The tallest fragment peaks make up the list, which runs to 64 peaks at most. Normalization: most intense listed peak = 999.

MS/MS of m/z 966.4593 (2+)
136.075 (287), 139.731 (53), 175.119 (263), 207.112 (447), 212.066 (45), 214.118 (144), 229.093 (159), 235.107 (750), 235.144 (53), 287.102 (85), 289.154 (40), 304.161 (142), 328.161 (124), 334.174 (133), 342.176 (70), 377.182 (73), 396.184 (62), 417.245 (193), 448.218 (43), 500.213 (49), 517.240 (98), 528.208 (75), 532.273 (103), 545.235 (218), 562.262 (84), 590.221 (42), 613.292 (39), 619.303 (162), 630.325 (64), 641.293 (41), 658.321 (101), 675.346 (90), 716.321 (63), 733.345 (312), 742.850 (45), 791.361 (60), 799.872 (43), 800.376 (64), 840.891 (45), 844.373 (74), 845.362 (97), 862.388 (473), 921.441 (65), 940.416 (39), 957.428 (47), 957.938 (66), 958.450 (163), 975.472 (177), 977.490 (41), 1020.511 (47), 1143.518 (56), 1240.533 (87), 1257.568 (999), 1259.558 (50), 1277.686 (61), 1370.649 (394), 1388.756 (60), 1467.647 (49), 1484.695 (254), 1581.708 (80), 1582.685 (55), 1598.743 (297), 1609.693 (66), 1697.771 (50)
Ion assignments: y1 (175.119), y2 (304.161), y3 (417.245), y4 (532.273), y5 (619.303), y6 (733.345), y7 (862.388), y8 (975.472), y10 (1143.518), y11 (1257.568), y12 (1370.649), y13 (1484.695), y13(2+) (742.850), y14 (1598.743), y14(2+) (799.872), b2 (235.107), b3 (334.174), b4 (448.218), b5 (562.262), b6 (675.346), y6-17 (716.321), y7-18 (844.373), y7-17 (845.362), y8-17 (958.450), y11-17 (1240.533), y14-17 (1581.708), y14-17(2+) (791.361), y15-17(2+) (840.891), b5-17 (545.235), b6-17 (658.321), b9-17 (940.416), a2 (207.112), p-17(2+) (957.938), int. VN (214.118), int. NN (229.093), int. VNN (328.161), int. NNL (342.176), int. YVN (377.182), int. LNGQ[Ammonia-loss] (396.184), immonium Y (136.075), y14(2+) M+1 (800.376)
Rank 1: AYVNNLNGQ[Ammonia-loss]IENSDLER
Confidence: 50%
Alternatives: AYVNNLN[Ammonia-loss]GQIENSDLER - 25%
These differ only in where the modification sits.
Precursor neutral mass: 1930.904 Da

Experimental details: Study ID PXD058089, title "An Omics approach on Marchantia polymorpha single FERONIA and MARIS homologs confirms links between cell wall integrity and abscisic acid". The sample was obtained from Marchantia polymorpha. Recorded for this sample: run type: fraction series; material: thallus with rhizoids; pooled conditions: Tak-1, Tak-2, Mpfer-1, Mpmri-1; extract: strong cation exchange fractionation; fraction: SCX fraction 5. Protein digestion was performed with trypsin. The spectra come from Q Exactive Plus, and fragmentation was by HCD.